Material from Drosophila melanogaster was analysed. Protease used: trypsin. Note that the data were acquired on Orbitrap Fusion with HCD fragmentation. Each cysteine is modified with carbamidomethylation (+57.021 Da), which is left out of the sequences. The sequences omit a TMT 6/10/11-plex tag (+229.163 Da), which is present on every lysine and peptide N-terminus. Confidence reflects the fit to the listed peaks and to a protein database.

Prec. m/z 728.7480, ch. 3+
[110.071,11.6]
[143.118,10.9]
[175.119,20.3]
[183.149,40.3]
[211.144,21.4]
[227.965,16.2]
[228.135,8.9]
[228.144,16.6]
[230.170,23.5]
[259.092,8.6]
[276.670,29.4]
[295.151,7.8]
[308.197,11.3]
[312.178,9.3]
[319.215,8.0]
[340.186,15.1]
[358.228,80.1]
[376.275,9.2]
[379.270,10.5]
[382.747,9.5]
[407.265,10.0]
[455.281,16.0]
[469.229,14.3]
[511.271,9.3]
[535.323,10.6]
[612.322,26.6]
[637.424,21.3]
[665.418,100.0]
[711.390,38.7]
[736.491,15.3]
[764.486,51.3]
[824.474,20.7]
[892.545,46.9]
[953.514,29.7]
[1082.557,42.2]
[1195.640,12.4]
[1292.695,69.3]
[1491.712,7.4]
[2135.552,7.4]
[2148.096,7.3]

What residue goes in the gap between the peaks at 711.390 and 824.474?
Subtraction gives 113.084, which matches the residue mass of leucine or isoleucine (L/I) (113.084).

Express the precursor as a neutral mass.
First m/z − 1.00728, then × 3: 2183.222 Da.

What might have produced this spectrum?
QPPLVQPIQ[+0.9840]EIVTAQHR 99%

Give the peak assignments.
{"imm(H)": 110.071, "y1": 175.119, "internal PL-CO": 183.149, "internal PL": 211.144, "internal VQ": 228.135, "cleaved tag": 230.170, "internal Q[+0.9840]E": 259.092, "y2-NH3": 295.151, "internal PPL": 308.197, "y2": 312.178, "internal PIQ[+0.9840]": 340.186, "b1": 358.228, "internal PPLV": 407.265, "b2": 455.281, "internal PIQ[+0.9840]E": 469.229, "y4": 511.271, "internal PPLVQ": 535.323, "y5": 612.322, "a4": 637.424, "b4": 665.418, "y6": 711.390, "a5": 736.491, "b5": 764.486, "y7": 824.474, "b6": 892.545, "y8": 953.514, "y9": 1082.557, "y10": 1195.640, "y11": 1292.695}